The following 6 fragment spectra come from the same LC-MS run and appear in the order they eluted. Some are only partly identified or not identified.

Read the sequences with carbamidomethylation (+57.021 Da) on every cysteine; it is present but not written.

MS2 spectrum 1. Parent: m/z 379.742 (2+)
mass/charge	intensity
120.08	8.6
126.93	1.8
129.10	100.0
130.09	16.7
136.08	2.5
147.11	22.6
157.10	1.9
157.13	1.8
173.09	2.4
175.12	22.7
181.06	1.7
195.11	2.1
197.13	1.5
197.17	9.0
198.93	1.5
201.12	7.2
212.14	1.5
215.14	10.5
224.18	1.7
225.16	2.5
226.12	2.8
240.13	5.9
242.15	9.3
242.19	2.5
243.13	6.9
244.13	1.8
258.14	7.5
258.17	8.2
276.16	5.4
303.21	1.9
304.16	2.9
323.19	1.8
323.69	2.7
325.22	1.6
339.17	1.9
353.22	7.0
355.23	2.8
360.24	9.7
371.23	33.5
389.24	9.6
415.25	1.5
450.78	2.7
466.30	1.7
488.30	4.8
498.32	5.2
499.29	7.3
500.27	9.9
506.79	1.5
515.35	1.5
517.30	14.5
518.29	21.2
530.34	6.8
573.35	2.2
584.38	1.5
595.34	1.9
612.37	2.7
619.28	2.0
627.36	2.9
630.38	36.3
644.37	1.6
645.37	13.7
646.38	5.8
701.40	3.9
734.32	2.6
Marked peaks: no ion series assigned
Peptide matches: unassigned
Precursor neutral mass: 757.469 Da

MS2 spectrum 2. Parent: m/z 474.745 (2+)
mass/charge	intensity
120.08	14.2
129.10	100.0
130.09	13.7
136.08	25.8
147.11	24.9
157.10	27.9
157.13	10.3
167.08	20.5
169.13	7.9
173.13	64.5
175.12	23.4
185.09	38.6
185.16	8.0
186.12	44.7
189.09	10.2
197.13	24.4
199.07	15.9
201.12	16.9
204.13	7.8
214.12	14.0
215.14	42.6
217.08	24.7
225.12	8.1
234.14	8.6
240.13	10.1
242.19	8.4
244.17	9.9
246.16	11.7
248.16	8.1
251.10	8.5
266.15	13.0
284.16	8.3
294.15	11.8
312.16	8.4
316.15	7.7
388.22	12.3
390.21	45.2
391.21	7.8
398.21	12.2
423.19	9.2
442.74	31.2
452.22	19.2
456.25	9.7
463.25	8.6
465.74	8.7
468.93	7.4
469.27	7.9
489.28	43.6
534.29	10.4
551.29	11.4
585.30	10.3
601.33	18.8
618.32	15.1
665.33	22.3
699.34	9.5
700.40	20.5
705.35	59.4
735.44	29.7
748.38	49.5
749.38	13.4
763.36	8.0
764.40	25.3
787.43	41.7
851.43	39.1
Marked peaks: no ion series assigned
Peptide matches: no peptide assigned
Precursor neutral mass: 947.475 Da

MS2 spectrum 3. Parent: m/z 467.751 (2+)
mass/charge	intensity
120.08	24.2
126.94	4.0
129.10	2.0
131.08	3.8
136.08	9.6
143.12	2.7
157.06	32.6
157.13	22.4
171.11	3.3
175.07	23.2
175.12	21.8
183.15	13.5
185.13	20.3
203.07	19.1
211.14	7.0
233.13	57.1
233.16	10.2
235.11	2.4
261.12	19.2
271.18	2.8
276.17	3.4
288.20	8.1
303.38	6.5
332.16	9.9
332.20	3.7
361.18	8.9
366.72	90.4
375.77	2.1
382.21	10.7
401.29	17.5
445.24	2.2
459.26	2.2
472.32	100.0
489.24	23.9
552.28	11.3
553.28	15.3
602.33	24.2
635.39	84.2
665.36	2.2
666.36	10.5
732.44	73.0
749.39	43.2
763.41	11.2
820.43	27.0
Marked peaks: 175.12 -> y1+, 288.20 -> y2+, 401.29 -> y3+, 472.32 -> y4+, 635.39 -> y5+, 732.44 -> y6+, 366.72 -> y6++, 203.07 -> b2+, 271.18 -> y2-NH3+, 175.07 -> a2+, 157.13 -> int AI-CO, 185.13 -> int AI, 233.13 -> int PY-CO, 235.11 -> int YA, 261.12 -> int PY, 332.16 -> int PYA, 445.24 -> int PYAI, 136.08 -> imm Y
Peptide matches:
1. SDPYAIIR, 0.95
Bond coverage: 6 of 7
Protein's organism: Stylophora pistillata
Precursor neutral mass: 933.487 Da
Residues the ladder does not order: S1-D2

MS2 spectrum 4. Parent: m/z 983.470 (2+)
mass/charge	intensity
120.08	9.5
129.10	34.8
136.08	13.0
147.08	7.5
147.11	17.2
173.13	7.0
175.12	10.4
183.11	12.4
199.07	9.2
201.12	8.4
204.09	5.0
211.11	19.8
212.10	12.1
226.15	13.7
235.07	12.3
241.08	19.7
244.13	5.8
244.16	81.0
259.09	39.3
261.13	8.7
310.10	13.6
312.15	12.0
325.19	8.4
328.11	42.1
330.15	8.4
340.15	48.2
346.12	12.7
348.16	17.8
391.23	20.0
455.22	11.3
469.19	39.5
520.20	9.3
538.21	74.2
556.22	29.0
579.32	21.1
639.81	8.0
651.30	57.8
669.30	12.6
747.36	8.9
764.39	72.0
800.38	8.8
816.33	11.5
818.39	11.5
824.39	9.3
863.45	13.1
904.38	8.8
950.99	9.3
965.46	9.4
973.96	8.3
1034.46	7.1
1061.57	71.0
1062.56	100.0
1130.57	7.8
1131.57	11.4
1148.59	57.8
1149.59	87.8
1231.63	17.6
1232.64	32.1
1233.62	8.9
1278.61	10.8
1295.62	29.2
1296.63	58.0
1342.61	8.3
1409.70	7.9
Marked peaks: no ion series assigned
Peptide matches: no reliable match
Precursor neutral mass: 1964.925 Da

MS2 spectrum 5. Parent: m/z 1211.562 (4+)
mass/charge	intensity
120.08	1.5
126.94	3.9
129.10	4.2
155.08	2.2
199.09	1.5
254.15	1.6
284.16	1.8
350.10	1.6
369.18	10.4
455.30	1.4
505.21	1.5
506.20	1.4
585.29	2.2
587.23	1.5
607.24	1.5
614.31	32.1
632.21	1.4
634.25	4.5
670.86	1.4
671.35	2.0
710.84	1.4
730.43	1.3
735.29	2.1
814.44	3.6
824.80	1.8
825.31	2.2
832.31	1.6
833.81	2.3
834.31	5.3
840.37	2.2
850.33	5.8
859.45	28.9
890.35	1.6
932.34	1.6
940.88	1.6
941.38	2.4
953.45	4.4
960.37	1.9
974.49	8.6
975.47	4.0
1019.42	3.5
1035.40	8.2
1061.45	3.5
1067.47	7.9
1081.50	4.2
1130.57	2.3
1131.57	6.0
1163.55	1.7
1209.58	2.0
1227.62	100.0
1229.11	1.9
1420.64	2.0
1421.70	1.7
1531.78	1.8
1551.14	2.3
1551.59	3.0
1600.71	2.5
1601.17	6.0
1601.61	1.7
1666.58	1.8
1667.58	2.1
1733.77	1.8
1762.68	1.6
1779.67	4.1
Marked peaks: no ion series assigned
Peptide matches: not identified
Precursor neutral mass: 4842.219 Da

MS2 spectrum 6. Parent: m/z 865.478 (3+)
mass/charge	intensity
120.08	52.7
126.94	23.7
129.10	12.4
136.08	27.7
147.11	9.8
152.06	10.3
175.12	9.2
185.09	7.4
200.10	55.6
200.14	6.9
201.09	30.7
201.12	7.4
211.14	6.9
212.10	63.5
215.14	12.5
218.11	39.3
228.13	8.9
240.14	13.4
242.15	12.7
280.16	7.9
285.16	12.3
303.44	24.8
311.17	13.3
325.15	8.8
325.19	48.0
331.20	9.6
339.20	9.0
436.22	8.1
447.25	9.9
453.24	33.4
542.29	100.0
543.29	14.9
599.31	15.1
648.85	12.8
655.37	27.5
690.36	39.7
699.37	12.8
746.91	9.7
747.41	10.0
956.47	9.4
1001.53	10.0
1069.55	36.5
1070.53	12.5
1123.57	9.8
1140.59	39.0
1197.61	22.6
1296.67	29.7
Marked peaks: no ion series assigned
Peptide matches: unknown
Precursor neutral mass: 2593.412 Da

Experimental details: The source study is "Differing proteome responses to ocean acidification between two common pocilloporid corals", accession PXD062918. Sample source (organism): Stylophora pistillata. The study asks how two pocilloporid corals, Stylophora pistillata and Pocillopora damicornis, adjust their proteomes to ocean acidification. Colonies were kept for about two months in seawater at control (~480 ppm), moderate (~940 ppm) or high (~2800 ppm) pCO2, and whole-body tissue was analysed by label-free quantitative proteomics with three or more replicates per species and treatment. Recorded for this sample: material: whole body tissue; treatment: seawater pCO2 ~940 ppm; time: 62 days; medium: seawater at 28 C; method: Q Exactive HF, label-free. The digest was prepared with trypsin. How were the ions fragmented? By HCD.